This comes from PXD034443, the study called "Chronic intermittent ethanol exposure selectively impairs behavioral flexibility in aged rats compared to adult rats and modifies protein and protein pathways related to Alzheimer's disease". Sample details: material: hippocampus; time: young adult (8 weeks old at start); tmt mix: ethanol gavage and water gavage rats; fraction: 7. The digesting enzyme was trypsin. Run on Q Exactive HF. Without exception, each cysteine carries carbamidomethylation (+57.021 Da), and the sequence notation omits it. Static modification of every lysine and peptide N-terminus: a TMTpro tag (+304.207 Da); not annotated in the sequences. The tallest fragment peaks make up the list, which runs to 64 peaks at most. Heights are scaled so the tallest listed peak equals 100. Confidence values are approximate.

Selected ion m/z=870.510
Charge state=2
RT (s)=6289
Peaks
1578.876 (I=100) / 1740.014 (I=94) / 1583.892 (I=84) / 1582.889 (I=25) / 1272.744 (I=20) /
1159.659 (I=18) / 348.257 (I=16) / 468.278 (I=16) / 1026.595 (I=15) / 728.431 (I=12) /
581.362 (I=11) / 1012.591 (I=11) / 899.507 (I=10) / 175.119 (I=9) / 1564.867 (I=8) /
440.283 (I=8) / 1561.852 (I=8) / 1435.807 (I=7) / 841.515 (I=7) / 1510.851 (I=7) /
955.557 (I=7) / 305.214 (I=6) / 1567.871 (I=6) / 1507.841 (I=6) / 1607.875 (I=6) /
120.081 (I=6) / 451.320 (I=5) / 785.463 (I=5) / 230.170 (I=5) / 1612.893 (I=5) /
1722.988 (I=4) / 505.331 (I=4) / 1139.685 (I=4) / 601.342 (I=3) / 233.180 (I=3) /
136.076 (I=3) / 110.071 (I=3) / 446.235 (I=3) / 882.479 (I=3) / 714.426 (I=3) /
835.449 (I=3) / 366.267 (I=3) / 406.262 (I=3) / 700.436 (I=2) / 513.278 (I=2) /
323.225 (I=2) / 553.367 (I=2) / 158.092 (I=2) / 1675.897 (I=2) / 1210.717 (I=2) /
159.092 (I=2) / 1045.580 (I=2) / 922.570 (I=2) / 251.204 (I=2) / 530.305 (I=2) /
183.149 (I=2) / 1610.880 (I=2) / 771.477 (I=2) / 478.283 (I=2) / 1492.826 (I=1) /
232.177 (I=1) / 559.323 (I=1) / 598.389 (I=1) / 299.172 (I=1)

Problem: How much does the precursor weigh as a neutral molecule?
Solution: (m/z − 1.00728) × 2 = 1739.005 Da.

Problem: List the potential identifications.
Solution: YLFLNAIANQLR
Confidence: high, 99%

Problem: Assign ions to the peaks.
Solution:
m/z 120.081: immonium F
m/z 136.076: immonium Y
m/z 158.092: y1-NH3
m/z 175.119: y1
m/z 299.172: LNA internal
m/z 305.214: intact tag
m/z 440.283: a1
m/z 468.278: b1
m/z 513.278: y4-NH3
m/z 530.305: y4
m/z 553.367: a2
m/z 581.362: b2
m/z 601.342: y5
m/z 700.436: a3
m/z 714.426: y6
m/z 728.431: b3
m/z 785.463: y7
m/z 841.515: b4
m/z 882.479: y8-NH3
m/z 899.507: y8
m/z 955.557: b5
m/z 1012.591: y9
m/z 1026.595: b6
m/z 1139.685: b7
m/z 1159.659: y10
m/z 1210.717: b8
m/z 1272.744: y11
m/z 1740.014: precursor

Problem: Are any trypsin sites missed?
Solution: Count: 0.

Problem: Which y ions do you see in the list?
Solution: y1, y4, y5, y6, y7, y8, y9, y10 and y11.